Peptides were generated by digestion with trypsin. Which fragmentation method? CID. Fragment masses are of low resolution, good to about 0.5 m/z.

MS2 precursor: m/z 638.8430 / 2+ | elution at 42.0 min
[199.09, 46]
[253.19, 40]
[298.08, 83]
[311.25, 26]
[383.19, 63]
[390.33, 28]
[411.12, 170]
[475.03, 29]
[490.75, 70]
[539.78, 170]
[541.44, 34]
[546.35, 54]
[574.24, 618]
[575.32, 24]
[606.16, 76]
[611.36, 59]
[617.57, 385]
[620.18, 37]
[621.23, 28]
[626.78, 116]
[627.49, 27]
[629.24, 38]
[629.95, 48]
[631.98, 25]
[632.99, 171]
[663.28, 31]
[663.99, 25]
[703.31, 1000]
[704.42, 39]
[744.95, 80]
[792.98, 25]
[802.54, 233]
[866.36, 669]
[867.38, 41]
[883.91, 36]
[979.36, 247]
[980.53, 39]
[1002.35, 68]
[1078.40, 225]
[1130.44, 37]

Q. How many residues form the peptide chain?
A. The peptide is 11 residues long.

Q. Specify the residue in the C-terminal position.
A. K = lysine.

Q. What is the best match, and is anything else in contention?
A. VVVLYPSEDQK - 99%

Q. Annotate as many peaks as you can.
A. 199.09 is b2+, 298.08 is b3+, 383.19 is a4+, 411.12 is b4+, 539.78 is y9++, 546.35 is a5+, 574.24 is b5+, 575.32 is b5+ iso1, 606.16 is y5+, 629.95 is precursor-H2O++, 703.31 is y6+, 704.42 is y6+ iso1, 866.36 is y7+, 867.38 is y7+ iso1, 979.36 is y8+, 980.53 is y8+ iso1, 1002.35 is b9+, 1078.40 is y9+, 1130.44 is b10+

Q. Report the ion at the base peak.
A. Assignment for m/z 703.31: y6+, i.e. the last 6 residues (PSEDQK), charge 1+.